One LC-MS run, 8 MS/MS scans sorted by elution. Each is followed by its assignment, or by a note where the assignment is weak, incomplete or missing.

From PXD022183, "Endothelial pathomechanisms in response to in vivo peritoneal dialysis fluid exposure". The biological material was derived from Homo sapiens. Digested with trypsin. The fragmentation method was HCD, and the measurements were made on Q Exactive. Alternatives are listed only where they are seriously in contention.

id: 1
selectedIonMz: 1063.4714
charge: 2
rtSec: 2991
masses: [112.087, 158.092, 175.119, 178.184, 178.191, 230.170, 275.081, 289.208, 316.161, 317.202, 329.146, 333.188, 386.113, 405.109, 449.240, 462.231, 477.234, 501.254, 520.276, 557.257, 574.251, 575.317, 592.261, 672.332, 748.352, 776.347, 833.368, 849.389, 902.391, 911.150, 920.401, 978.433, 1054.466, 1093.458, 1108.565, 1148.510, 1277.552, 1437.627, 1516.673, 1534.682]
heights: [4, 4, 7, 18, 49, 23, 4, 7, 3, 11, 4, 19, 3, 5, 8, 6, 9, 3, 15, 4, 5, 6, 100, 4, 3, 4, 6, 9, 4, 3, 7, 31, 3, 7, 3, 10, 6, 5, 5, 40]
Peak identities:
y1: 175.12
y3: 333.19
y4: 462.23
y5: 575.32
y7: 849.39
y8: 978.43
y9: 1093.46
y13: 1437.63
y14: 1534.68
b1: 317.20
b2: 477.23
b3: 592.26
b5: 776.35
b6: 833.37
b7: 920.40
b9: 1148.51
b10: 1277.55
y1-NH3: 158.09
y3-NH3: 316.16
y6-NH3: 672.33
y14-H2O: 1516.67
b3-H2O: 574.25
b7-H2O: 902.39
a1: 289.21
a2: 449.24
a5: 748.35
precursor-H2O++: 1054.47
int. C[Carbamidomethyl]N: 275.08
int. PSGS: 329.15
int. DEC[Carbamidomethyl]: 405.11
int. PSGSID: 557.26
imm(R-NH3): 112.09
cleaved tag: 230.17
Call: [TMT6plex]-SC[Carbamidomethyl]DPSGSIDEC[Carbamidomethyl]NIETGR - 0.99
Chemical formula: C80[13C]4H137N24[15N]O35S2; Termini: one end was not made by the enzyme

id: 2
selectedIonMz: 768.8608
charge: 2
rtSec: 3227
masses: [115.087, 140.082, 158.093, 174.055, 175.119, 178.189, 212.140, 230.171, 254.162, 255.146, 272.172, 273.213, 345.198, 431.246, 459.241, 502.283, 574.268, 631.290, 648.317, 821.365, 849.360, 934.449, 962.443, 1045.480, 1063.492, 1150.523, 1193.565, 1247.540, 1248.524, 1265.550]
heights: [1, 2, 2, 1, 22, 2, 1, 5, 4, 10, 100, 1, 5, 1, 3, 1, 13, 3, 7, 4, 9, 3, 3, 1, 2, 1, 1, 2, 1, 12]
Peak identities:
y1: 175.12
y2: 272.17
b1: 345.20
b2: 459.24
b3: 574.27
b4: 631.29
b5: 849.36
b6: 962.44
b7: 1063.49
b8: 1150.52
b9: 1265.55
y1-NH3: 158.09
y2-H2O: 254.16
y2-NH3: 255.15
b7-H2O: 1045.48
b9-H2O: 1247.54
b9-NH3: 1248.52
a2: 431.25
a5: 821.37
a6: 934.45
cleaved tag: 230.17
Call: [TMT6plex]-DNDGW[Dioxidation]LTSDPR - 0.90
Chemical formula: C61[13C]4H98N17[15N]O25

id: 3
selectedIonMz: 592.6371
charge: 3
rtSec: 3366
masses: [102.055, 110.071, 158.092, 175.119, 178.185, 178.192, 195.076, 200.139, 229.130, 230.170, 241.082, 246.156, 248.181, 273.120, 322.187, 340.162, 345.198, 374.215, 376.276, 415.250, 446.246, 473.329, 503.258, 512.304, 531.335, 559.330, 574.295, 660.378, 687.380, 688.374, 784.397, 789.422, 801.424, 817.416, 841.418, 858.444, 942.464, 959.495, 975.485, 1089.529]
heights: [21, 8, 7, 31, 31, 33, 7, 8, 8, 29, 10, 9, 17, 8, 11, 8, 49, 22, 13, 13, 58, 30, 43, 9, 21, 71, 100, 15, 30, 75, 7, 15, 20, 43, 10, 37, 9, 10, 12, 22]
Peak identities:
y1: 175.12
y2: 246.16
y3: 374.22
y4: 503.26
y5: 574.30
y6: 687.38
y7: 801.42
y8: 858.44
y9: 959.50
b1: 345.20
b2: 446.25
b3: 559.33
b4: 688.37
b5: 817.42
b7: 975.49
b8: 1089.53
y1-NH3: 158.09
y2-NH3: 229.13
y7-NH3: 784.40
y8-NH3: 841.42
y9-NH3: 942.46
a3: 531.34
a4: 660.38
a5: 789.42
int. TGN: 273.12
imm(E): 102.06
cleaved tag: 230.17
Call: [TMT6plex]-N[Deamidated]TIEETGNLAEQAR - 0.99
Chemical formula: C70[13C]4H123N20[15N]O29

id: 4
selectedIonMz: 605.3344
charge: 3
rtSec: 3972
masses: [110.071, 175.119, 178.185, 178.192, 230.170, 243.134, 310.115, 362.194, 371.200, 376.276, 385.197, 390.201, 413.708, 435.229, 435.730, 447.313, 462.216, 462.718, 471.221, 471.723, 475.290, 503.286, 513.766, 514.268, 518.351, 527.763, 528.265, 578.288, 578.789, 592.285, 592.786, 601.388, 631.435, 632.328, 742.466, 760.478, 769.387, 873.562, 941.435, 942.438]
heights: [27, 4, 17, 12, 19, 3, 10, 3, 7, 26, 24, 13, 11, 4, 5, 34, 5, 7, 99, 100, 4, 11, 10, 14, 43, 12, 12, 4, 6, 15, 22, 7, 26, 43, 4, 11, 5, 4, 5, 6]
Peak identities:
y1: 376.28
y2: 447.31
y3: 518.35
y4: 631.44
y5: 760.48
y6: 873.56
b1: 390.20
b2: 503.29
b3: 632.33
b4: 769.39
b4++: 385.20
b5++: 413.71
b6: 941.44
b6++: 471.22
b7++: 527.76
b8++: 592.29
y5-H2O: 742.47
b6-H2O++: 462.22
a2: 475.29
int. IE: 243.13
int. HGD: 310.12
imm(H): 110.07
cleaved tag: 230.17
b6++ 13C: 471.72
b7++ 13C: 528.27
Call: [TMT6plex]-C[Carbamidomethyl]IEHGDLELAAK[TMT6plex] - 0.99
Chemical formula: C73[13C]8H134N18[15N]2O24S; Termini: one end was not made by the enzyme

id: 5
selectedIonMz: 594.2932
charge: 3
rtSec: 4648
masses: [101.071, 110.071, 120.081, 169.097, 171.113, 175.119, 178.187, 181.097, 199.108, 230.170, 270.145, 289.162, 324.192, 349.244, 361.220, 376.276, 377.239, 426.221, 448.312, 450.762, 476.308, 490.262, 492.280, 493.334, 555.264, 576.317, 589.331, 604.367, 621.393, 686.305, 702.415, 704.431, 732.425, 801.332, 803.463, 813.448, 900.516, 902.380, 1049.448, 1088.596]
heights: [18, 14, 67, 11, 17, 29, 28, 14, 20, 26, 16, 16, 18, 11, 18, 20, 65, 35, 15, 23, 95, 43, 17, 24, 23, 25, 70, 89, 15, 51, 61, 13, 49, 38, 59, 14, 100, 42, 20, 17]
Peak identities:
y1: 175.12
y2: 289.16
y3: 426.22
y4: 555.26
y5: 686.31
y6: 801.33
y7: 902.38
y8: 1049.45
b1: 377.24
b2: 476.31
b3: 604.37
b4: 732.43
a1: 349.24
a2: 448.31
a4: 704.43
imm(Q): 101.07
imm(H): 110.07
imm(F): 120.08
cleaved tag: 230.17
Call: [TMT6plex]-FVQQFTDMEHNR - 0.99
Chemical formula: C75[13C]4H118N21[15N]O23S; Termini: one end was not made by the enzyme

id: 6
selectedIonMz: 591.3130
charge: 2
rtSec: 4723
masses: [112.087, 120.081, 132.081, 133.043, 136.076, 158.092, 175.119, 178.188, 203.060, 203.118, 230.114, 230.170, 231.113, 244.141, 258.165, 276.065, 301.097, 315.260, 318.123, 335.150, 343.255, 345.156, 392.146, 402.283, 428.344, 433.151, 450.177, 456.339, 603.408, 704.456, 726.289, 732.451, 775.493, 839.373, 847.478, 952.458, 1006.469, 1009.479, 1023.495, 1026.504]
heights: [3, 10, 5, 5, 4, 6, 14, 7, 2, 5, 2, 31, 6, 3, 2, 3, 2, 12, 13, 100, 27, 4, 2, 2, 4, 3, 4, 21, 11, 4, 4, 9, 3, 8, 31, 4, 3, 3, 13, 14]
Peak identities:
y1: 175.12
y2: 335.15
y3: 450.18
y5: 726.29
y6: 839.37
b1: 343.26
b2: 456.34
b3: 603.41
b4: 732.45
b5: 847.48
y1-NH3: 158.09
y2-NH3: 318.12
y3-NH3: 433.15
a1: 315.26
a2: 428.34
a4: 704.46
int. DC[Carbamidomethyl]: 276.07
int. FED: 392.15
imm(R-NH3): 112.09
imm(F): 120.08
imm(C(cam)): 133.04
cleaved tag: 230.17
Call: [TMT6plex]-LIFEDC[Carbamidomethyl]R - 0.95
Chemical formula: C49[13C]4H85N12[15N]O15S; Termini: one end was not made by the enzyme

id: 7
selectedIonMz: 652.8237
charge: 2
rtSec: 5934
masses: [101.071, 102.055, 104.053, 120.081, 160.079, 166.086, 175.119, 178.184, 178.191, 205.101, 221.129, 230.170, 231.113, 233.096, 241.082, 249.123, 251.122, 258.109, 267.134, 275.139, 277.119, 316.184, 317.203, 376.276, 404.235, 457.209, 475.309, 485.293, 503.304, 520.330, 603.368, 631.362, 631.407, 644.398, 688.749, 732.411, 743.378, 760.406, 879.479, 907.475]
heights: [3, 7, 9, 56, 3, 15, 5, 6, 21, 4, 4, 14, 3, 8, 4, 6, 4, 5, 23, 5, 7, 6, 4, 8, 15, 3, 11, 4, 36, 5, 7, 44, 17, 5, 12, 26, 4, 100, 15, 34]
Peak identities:
y1: 166.09
y2: 267.13
b1: 317.20
b2: 404.24
b3: 503.30
b4: 631.36
b5: 760.41
b6: 907.48
y2-H2O: 249.12
b3-H2O: 485.29
b5-NH3: 743.38
a3: 475.31
a4: 603.37
a5: 732.41
a6: 879.48
int. MT-CO: 205.10
int. MT: 233.10
int. QE: 258.11
int. EF: 277.12
imm(Q): 101.07
imm(E): 102.06
imm(M): 104.05
imm(F): 120.08
cleaved tag: 230.17
Call: [TMT6plex]-SSVQEFMTF - 0.99
Chemical formula: C56[13C]4H90N11[15N]O18S; Termini: one end was not made by the enzyme

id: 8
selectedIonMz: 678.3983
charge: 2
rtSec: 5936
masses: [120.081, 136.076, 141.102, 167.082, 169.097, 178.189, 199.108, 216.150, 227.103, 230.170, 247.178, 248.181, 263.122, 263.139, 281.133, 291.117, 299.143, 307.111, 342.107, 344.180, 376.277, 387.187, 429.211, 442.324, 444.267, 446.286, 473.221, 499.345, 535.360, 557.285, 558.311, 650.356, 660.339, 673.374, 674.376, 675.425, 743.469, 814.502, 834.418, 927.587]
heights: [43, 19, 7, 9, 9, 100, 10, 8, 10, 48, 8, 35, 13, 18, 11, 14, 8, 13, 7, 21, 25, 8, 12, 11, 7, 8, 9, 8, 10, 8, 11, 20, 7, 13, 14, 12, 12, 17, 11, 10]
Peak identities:
y5: 429.21
b2: 442.32
b3: 499.35
b5: 743.47
b6: 814.50
b7: 927.59
imm(F): 120.08
cleaved tag: 230.17
Call: [TMT6plex]-LVGPFALPAGGQ - 0.70 or another sequence or form - 0.30